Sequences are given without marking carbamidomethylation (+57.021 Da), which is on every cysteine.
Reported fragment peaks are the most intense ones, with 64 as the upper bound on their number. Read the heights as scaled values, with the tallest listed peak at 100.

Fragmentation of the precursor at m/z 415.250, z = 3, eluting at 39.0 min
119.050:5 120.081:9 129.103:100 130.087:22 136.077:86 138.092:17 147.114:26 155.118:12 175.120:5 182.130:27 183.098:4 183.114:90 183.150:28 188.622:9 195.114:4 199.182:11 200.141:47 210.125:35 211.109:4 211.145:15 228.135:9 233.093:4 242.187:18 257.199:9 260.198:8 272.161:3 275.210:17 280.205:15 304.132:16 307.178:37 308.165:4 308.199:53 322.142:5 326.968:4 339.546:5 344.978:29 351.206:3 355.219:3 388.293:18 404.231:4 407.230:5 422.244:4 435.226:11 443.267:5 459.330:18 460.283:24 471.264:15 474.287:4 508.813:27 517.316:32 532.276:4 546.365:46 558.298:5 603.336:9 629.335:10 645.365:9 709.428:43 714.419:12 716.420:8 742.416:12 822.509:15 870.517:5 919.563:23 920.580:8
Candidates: {"QVPPLYSALKK": "90%"}
Theoretical neutral mass: 1242.7336 Da; Bond coverage: 9 of 10; Order taken from the database: Q1-V2
Assignments: y1-H2O at 129.103; imm. Y at 136.077; PPL internal at 308.199; a2 at 200.141; y5 at 546.365; y6 at 709.428; b3-H2O at 307.178; b2-H2O at 210.125; b5-H2O at 517.316; PL-CO internal at 183.150; y9 2+ at 508.813; y1 at 147.114; y8 2+ at 460.283; y8 at 919.563; y1-NH3 at 130.087; LK internal at 242.187; y3 at 388.293; y4 at 459.330; y2 at 275.210; YSA-H2O internal at 304.132; y7 at 822.509; PPLY internal at 471.264; PL internal at 211.145; LYSA internal at 435.226; PPLYSA internal at 629.335; PLYSAL internal at 645.365; y2-H2O at 257.199; b2 at 228.135; PPLYS internal at 558.298; YSA internal at 322.142; y9 3+ at 339.546; b4 at 422.244; b2-NH3 at 211.109; PP internal at 195.114; b3-NH3 at 308.165; b4-H2O at 404.231; PLYSA internal at 532.276; y6 2+ at 355.219; SAL internal at 272.161

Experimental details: The sample analysed here came from Homo sapiens. Fragmentation: HCD.